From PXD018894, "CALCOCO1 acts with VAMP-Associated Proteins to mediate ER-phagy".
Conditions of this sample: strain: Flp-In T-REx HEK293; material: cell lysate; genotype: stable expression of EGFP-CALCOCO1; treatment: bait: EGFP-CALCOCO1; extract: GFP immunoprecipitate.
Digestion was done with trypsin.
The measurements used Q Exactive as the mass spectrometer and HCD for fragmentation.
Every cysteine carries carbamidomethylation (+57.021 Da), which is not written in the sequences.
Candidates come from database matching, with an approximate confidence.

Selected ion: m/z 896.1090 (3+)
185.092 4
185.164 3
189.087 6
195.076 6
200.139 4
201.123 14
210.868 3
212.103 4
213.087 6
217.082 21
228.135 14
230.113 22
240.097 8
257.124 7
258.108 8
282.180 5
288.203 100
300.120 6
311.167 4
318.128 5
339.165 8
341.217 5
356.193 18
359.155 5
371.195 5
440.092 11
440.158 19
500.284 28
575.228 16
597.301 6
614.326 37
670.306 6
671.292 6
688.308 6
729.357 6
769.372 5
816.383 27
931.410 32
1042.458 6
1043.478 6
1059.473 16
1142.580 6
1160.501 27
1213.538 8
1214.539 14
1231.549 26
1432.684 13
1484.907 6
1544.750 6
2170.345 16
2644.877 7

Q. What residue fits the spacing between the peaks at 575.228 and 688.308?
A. The gap amounts to 113.080; the matching residue is leucine or isoleucine (L/I) at residue mass 113.084.

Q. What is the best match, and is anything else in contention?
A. SETQELVQQVLSLATQDSDNPDLR
Estimated confidence: 99%

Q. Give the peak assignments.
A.
185.09,internal PD-CO
189.09,a2
200.14,internal VQ-CO
201.12,internal LS
212.10,internal NP
213.09,internal PD
217.08,b2
228.14,internal VQ
230.11,internal TQ
240.10,internal QE-H2O
257.12,internal QQ
258.11,internal QE
288.20,y2
300.12,b3-H2O
318.13,b3
341.22,internal LVQ
356.19,internal VQQ
359.16,internal ETQ
371.20,internal QEL
500.28,y4
575.23,b5
597.30,y5-NH3
614.33,y5
670.31,b6-H2O
671.29,b6-NH3
688.31,b6
729.36,y6
769.37,b7-H2O
816.38,y7
931.41,y8
1042.46,y9-NH3
1059.47,y9
1142.58,b10
1160.50,y10
1213.54,y11-H2O
1214.54,y11-NH3
1231.55,y11
1544.75,y14